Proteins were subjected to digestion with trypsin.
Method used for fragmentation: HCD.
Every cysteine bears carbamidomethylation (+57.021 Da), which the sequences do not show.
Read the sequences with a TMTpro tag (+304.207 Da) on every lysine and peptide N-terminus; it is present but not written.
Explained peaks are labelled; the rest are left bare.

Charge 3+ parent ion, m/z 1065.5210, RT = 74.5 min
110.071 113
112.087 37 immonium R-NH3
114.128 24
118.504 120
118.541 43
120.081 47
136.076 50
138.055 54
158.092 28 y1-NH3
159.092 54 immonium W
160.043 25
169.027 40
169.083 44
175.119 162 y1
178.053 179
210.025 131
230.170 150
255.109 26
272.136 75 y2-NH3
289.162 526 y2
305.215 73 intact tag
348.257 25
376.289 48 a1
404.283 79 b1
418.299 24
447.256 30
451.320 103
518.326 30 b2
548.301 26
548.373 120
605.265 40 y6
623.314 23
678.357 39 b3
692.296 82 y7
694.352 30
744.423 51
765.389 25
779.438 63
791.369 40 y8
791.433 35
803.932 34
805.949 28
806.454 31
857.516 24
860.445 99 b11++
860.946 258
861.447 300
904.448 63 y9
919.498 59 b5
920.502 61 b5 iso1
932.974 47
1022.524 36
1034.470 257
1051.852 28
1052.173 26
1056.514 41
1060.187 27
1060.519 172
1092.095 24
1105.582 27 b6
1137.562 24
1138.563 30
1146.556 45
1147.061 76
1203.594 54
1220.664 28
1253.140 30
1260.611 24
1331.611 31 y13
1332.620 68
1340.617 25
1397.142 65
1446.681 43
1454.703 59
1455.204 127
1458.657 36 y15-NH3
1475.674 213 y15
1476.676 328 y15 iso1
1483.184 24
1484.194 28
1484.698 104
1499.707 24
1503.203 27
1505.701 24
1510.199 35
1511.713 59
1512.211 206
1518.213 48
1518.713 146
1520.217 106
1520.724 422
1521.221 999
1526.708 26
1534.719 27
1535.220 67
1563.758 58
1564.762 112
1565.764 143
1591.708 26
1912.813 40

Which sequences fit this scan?
VNCLQWIRTEDGSPSNELVSGGSDNR [99%]